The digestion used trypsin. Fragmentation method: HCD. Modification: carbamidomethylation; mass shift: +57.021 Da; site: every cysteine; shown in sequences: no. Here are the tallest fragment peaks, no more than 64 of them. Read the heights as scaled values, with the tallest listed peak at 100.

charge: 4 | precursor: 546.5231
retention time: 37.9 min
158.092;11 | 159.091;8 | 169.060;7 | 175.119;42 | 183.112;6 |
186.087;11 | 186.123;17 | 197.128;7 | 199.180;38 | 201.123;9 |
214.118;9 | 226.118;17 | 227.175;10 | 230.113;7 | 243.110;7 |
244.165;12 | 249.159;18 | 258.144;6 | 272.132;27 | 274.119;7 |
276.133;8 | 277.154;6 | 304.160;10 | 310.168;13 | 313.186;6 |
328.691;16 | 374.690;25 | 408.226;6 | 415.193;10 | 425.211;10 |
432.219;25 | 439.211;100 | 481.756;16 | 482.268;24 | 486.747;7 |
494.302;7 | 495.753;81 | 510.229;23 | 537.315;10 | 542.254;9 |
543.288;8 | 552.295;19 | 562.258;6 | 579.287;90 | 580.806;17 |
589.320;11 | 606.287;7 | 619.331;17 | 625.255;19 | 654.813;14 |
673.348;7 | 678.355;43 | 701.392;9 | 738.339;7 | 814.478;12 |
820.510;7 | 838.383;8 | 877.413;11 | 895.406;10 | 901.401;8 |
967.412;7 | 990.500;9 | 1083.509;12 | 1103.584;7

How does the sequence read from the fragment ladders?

A precursor at m/z 546.5231 with charge 4+ means a neutral mass of 2182.063 Da.

Stepping through the y ions from the C-terminus, beginning from water plus a proton (19.018):
y1 175.119: +156.101 = R
y2 304.160: +129.041 = E
y3 432.219: +128.059 = Q
y4 579.287: +147.068 = F
y5 678.355: +99.068 = V
y6 838.383: +160.028 = C(+57.02)
y7 895.406: +57.023 = G
From the final y ion to the full peptide (MH+): 1287.66 = a gap (residues unknown)

For the b series, read from the N-terminus and start from a proton (1.007):
b2 272.132: +271.125 = possibly D + R (order not shown)
b4 482.268: +210.136 = possibly L/I + P (order not shown)
b5 619.331: +137.063 = H
b7 877.413: +258.082 = perhaps E + E
b8 990.500: +113.087 = L/I
b9 1103.584: +113.084 = L/I

Across the two ladders, b 1103.584 to the complement of y 895.406: 185.09 = possibly A + N, or G + Q (order not shown)

Reading, N- to C-terminus: (271.125 Da)(210.136 Da)H(258.082 Da)LL(185.09 Da)GCVFQER (unresolved stretches are given as masses). Read L as L or I.

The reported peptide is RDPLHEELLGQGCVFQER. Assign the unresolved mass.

271.125 = RD (calculated 271.128)
210.136 = PL (calculated 210.137)
258.082 = EE (calculated 258.085)
185.09 = GQ (calculated 185.080)
Its calculated mass is 2182.059 Da, and the precursor gives 2182.063.

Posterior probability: 99%
Peak assignments:
158.092 → y1-NH3
175.119 → y1
186.087 → int GQ
199.180 → int LL-CO
227.175 → int LL
243.110 → int GQG
272.132 → b2
276.133 → int FQ
304.160 → y2
310.168 → b5++
374.690 → b6++
415.193 → y3-NH3
432.219 → y3
439.211 → b7++
482.268 → b4
486.747 → b8-H2O++
495.753 → b8++
543.288 → b9-H2O++
552.295 → b9++
562.258 → y4-NH3
579.287 → y4
580.806 → b10++
606.287 → int PLHEE
619.331 → b5
673.348 → b12++
678.355 → y5
838.383 → y6
877.413 → b7
895.406 → y7
990.500 → b8
1103.584 → b9